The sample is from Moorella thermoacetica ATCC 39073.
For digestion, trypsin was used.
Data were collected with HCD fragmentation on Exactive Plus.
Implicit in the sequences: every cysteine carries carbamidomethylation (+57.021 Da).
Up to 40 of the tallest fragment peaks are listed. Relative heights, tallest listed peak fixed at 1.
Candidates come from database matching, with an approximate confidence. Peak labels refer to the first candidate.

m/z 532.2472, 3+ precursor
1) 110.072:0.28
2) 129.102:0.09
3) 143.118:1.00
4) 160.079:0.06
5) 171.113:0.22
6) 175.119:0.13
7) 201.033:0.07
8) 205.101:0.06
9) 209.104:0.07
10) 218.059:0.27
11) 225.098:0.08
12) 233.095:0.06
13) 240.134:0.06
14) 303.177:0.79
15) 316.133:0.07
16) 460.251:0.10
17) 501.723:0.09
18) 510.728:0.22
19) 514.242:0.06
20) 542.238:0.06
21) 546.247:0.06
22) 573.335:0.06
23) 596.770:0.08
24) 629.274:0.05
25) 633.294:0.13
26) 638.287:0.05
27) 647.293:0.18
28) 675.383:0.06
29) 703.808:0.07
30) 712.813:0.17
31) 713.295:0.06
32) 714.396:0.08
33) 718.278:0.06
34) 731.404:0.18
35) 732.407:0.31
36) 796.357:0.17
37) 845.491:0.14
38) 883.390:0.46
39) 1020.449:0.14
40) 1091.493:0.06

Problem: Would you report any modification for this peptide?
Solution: No, nothing to report.

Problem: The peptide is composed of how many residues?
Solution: 14 residues.

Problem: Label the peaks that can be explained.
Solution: a2 at 143.118, y2 at 303.177, y7 at 883.390, Imm-H at 110.072, b2 at 171.113, y8^2 at 510.728, y11^2 at 647.293, y6 at 796.357, y12^2 at 712.813, y8 at 1020.449, y5 at 633.294, y1 at 175.119, y8-H2O^2 at 501.723, HS internal at 225.098, y10^2 at 596.770, y12-H2O^2 at 703.808, AH internal at 209.104, y9^2 at 546.247, MT internal at 233.095, MT-CO internal at 205.101, y4-H2O at 514.242, y9 at 1091.493, y11-H2O^2 at 638.287

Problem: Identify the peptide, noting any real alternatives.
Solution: GLMTTAHSYTNDQR (99%)

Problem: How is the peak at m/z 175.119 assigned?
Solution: m/z 175.119 is identified as y1, representing the last residue (R), charge 1+.